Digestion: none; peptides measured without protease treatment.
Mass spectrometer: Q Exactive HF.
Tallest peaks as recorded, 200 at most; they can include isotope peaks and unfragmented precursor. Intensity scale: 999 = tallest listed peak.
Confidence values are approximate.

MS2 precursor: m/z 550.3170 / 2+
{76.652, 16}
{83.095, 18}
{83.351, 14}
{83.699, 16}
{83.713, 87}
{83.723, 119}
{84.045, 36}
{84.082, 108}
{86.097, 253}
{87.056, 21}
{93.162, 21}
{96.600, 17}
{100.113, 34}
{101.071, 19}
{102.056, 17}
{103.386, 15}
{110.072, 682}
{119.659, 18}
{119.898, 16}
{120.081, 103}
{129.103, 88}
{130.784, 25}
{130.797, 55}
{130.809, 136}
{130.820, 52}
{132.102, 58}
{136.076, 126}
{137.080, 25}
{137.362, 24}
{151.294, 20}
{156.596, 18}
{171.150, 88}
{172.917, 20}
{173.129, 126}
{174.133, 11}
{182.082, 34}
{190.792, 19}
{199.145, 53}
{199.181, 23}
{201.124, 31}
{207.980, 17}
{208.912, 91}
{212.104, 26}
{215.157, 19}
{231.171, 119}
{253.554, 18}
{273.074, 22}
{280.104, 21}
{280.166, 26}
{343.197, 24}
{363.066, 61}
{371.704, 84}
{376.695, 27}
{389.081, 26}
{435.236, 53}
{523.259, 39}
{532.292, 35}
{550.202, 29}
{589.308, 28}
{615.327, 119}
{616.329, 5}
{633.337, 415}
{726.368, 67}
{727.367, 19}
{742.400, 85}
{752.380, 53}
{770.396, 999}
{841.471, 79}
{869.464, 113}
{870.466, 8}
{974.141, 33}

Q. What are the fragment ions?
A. 132.102 (y(1)) | 231.171 (y(2)) | 532.292 (b(4)) | 633.337 (b(5)) | 770.396 (b(6)) | 869.464 (b(7)) | 435.236 (b(7)^2) | 615.327 (b(5)-H2O) | 752.380 (b(6)-H2O) | 376.695 (b(6)-H2O^2) | 742.400 (a(6)) | 841.471 (a(7)) | 171.150 (internal-VV-CO) | 199.145 (internal-VV) | 86.097 (immonium L/I) | 110.072 (immonium H) | 120.081 (immonium F) | 616.329 (b(5)-H2O 13C) | 870.466 (b(7) 13C)

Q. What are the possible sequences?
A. FRDITHVVL - 99%

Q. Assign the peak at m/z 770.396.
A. m/z 770.396 corresponds to b(6), i.e. the first 6 residues (FRDITH), charge 1+.

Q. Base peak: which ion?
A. The ion at m/z 770.396 is b(6), corresponding to the first 6 residues (FRDITH), charge 1+.

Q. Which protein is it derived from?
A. Non-receptor tyrosine-protein kinase TYK2 (TYK2, P29597), residues 380 to 388.

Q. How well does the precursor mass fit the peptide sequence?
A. m/z calculated: 550.3166. Resulting error: +0.8 ppm.